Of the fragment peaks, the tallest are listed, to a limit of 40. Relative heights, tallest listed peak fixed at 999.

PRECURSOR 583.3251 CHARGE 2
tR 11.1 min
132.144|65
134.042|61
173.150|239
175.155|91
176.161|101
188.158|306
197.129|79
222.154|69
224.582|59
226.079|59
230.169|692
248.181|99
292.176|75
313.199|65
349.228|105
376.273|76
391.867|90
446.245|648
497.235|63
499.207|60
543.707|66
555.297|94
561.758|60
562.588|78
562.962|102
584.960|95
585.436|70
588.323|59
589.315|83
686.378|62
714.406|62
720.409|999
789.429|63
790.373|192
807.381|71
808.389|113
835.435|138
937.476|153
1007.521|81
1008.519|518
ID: [+229.1629]-TDAASDK[+229.1629] (0.85) or another sequence or form (0.15)
Mods: a TMT 6/10/11-plex tag on the N-terminus and a TMT 6/10/11-plex tag on K7
Elemental formula: C43[13C]8H86N10[15N]2O18
Mass error: -3.1 ppm
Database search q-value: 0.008
Source protein: 60S ribosomal protein L27a (HaLaN_08771, A0A6A0AHW5)
Residues: 31-37
Observed mass: 1164.636 Da
Order taken from the database: S5-D6
Annotated peaks: whole tag (230.17), y1 (376.27), b2 (446.25), b4 (588.32), y5 (720.41), b6 (790.37), y6 (835.44)

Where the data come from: Conditions of this sample: organism: Haematococcus pluvialis; material: extracellular vesicles from culture medium; treatment: high light (350 µmol/m2/s) and sodium acetate (45 mM) stress; extract: exosome protein extraction kit, tryptic peptides; method: TMT labelling, HPLC fractionation, LC-MS/MS. Peptides were produced with trypsin as the protease.